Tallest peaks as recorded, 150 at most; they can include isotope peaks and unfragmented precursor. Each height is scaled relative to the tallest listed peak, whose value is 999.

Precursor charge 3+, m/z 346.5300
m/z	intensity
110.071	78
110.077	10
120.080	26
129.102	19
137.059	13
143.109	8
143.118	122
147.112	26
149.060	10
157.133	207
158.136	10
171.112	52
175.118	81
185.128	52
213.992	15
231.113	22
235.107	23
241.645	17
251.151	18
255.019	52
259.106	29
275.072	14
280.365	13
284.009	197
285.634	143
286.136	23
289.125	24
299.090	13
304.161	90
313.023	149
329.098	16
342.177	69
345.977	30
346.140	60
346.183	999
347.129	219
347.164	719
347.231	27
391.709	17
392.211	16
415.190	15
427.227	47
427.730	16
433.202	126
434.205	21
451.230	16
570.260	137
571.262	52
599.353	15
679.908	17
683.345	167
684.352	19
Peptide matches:
1) AIAVLHEER (prob. 99%)
Mods: none; Error: +1.6 ppm; Matched intensity: 36%; Source protein: Immediate early response 3-interacting protein 1 (IER3IP1, Q9Y5U9); Location: 18-26; Organism: Homo sapiens; Precursor neutral mass: 1036.568 Da; Stretches of unproven order: A1-I2
Interpreted peaks: 110.07 [H immonium], 143.12 [int. AV-CO], 157.13 [a2], 158.14 [a2 M+1], 171.11 [int. AV], 175.12 [y1], 185.13 [b2], 251.15 [int. LH], 285.63 [y4++], 286.14 [y4++ M+1], 304.16 [y2], 342.18 [y5++], 391.71 [y6++], 392.21 [y6++ M+1], 415.19 [y3-H2O], 427.23 [y7++], 427.73 [y7++ M+1], 433.20 [y3], 434.21 [y3 M+1], 570.26 [y4], 571.26 [y4 M+1], 683.35 [y5], 684.35 [y5 M+1]

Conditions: Sample: Homo sapiens. Fragmentation used: HCD.